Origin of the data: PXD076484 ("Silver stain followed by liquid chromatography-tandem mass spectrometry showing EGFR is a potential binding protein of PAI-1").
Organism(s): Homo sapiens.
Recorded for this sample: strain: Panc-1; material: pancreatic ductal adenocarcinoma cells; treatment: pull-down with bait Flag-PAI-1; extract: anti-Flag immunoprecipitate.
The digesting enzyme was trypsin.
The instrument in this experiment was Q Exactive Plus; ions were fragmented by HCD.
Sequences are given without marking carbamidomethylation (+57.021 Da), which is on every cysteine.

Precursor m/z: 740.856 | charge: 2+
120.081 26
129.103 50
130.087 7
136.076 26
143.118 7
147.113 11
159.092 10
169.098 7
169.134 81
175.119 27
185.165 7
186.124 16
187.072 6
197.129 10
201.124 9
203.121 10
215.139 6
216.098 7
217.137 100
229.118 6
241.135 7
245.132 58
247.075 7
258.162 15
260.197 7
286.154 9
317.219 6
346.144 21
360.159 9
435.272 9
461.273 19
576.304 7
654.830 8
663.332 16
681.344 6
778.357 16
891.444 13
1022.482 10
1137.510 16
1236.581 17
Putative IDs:
1. IMVDMLDSDGSGKL 99%
Calculated monoisotopic mass: 1479.6949 Da
Explained intensity: 50%
Backbone bonds with an ion: 10 of 13
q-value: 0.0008
Protein: Calpain-2 catalytic subunit (CAPN2, P17655)
Position in protein: 579-592
Neutral mass: 1479.697 Da
Peptide ends: one end was not made by the enzyme
Order not fixed by the main ion series: I1-M2, G10-S11, K13-L14
Peak assignments: internal GK at 186.124 | internal LD-CO at 201.124 | a2+ at 217.137 | internal LD at 229.118 | b2+ at 245.132 | internal DM at 247.075 | y2+ at 260.197 | y3+ at 317.219 | internal MVD at 346.144 | internal DML at 360.159 | y5+ at 461.273 | y6+ at 576.304 | y7+ at 663.332 | y8+ at 778.357 | y9+ at 891.444 | y10+ at 1022.482 | y11+ at 1137.510 | y12+ at 1236.581